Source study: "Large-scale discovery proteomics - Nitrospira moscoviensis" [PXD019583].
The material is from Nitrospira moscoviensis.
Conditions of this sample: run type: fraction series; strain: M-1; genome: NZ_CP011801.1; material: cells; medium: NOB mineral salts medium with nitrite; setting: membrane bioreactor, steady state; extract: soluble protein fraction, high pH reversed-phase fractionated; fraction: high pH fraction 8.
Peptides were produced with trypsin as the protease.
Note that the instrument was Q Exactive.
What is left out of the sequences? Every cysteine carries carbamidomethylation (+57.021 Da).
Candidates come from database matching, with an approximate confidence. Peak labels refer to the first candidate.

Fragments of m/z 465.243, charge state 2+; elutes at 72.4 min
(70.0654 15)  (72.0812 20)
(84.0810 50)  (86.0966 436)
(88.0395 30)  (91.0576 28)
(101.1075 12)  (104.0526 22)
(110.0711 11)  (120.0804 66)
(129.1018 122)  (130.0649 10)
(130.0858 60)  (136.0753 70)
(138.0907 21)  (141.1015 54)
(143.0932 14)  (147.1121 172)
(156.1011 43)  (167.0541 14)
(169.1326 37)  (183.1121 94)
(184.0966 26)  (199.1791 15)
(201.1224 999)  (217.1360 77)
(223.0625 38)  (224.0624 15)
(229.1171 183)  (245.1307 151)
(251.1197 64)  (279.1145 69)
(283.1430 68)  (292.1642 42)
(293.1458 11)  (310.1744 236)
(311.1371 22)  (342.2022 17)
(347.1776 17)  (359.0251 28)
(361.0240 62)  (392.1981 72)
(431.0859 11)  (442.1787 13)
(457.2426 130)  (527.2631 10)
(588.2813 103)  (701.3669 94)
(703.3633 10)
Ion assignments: imm K-NH3 = 84.0810, imm L/I = 86.0966, a(1) = 88.0395, imm K = 101.1075, imm M = 104.0526, imm F = 120.0804, y(1)-H2O = 129.1018, y(1)-NH3 = 130.0858, imm Y = 136.0753, y(1) = 147.1121, a(2) = 201.1224, int(LM-CO) = 217.1360, b(2) = 229.1171, int(LM) = 245.1307, int(MF-CO) = 251.1197, int(MF) = 279.1145, int(FY-CO) = 283.1430, y(2)-H2O = 292.1642, y(2)-NH3 = 293.1458, y(2) = 310.1744, int(FY) = 311.1371, b(3) = 342.2022, int(LMF) = 392.1981, int(MFY) = 442.1787, y(3) = 457.2426, y(4) = 588.2813, y(5) = 701.3669
Top candidate: DLLMFYK (0.99)
Modified residues: none
Formula: C45H68N8O11S
Calculated mass: 928.4728 Da
Bonds covered: 5 of 6
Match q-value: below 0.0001
Organism: Nitrospira moscoviensis
Observed mass: 928.471 Da
Order not fixed by the main ion series: D1-L2